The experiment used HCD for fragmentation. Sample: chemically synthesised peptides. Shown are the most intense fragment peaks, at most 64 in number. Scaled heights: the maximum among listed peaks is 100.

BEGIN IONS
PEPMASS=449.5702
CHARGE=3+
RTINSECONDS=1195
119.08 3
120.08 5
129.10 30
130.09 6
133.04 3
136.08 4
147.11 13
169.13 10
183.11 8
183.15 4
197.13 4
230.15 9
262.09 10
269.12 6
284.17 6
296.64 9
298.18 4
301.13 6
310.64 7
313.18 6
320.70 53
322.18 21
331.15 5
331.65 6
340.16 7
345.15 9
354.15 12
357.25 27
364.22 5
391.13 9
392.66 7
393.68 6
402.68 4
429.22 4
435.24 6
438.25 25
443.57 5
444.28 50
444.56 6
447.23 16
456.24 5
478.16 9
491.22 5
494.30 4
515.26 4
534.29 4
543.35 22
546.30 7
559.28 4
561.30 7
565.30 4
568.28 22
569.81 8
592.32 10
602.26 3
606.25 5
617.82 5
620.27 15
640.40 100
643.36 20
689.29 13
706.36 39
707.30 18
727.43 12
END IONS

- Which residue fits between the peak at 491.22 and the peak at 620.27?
  A residue mass of 129.04, that of glutamate (E), matches the observed gap of 129.05.

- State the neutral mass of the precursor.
  1345.689 Da, found by subtracting 1.00728 from the m/z and multiplying the difference by 3.

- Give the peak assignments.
  147.11: y1; 357.25: y3; 444.28: y4; 543.35: y5; 640.40: y6; 320.70: y6++; 727.43: y7; 364.22: y7++; 559.28: y10++; 230.15: b2; 491.22: b4; 620.27: b5; 310.64: b5++; 707.30: b6; 354.15: b6++; 402.68: b7++; 129.10: y1-H2O; 130.09: y1-NH3; 602.26: b5-H2O; 689.29: b6-H2O; 345.15: b6-H2O++; 393.68: b7-H2O++; 443.57: p-H2O+++; 169.13: int. PV-CO; 197.13: int. PV; 262.09: int. TC(cam); 298.18: int. SPI; 391.13: int. TC(cam)E; 478.16: int. TC(cam)ES; 494.30: int. PVSPI; 133.04: immonium C(cam)

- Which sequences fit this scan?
  TKTC(cam)ESPVSPIK (confidence 0.99)

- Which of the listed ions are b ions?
  b2, b4, b5, b6 and b7.

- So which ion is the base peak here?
  Assignment for m/z 640.40: y6, i.e. the last 6 residues (PVSPIK), charge 1+.

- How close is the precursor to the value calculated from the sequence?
  Referenced to the computed m/z of 449.5710, the error is -1.8 ppm.

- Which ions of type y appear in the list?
  y1, y3, y4, y5, y6, y7 and y10.